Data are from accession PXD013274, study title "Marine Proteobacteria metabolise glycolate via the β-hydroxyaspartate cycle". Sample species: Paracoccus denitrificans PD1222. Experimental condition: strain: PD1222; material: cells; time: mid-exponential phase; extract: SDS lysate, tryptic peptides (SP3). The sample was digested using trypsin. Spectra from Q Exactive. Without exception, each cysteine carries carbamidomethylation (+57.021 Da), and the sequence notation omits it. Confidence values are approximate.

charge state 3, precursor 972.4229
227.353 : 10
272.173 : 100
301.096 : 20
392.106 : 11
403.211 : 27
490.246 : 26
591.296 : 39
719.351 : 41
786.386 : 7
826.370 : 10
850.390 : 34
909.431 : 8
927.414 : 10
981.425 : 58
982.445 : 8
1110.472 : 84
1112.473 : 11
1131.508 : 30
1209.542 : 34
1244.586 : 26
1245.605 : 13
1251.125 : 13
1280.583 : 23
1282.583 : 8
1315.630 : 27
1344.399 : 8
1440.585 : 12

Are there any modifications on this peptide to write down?
None to report.

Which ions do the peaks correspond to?
  272.173 y2
  403.211 y3
  490.246 y4
  591.296 y5
  719.351 y6
  850.390 y7
  981.425 y8
  1110.472 y9
  1209.542 y10
  1280.583 y11
  1440.585 y12
  826.370 b7
  927.414 b8
  1131.508 b10
  1244.586 b11
  1315.630 b12
  392.106 internal ACC

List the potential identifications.
NGSLHWMTFGLACCAVEMMQTSMPR [firm, 99%]

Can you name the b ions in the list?
b7, b8, b10, b11 and b12.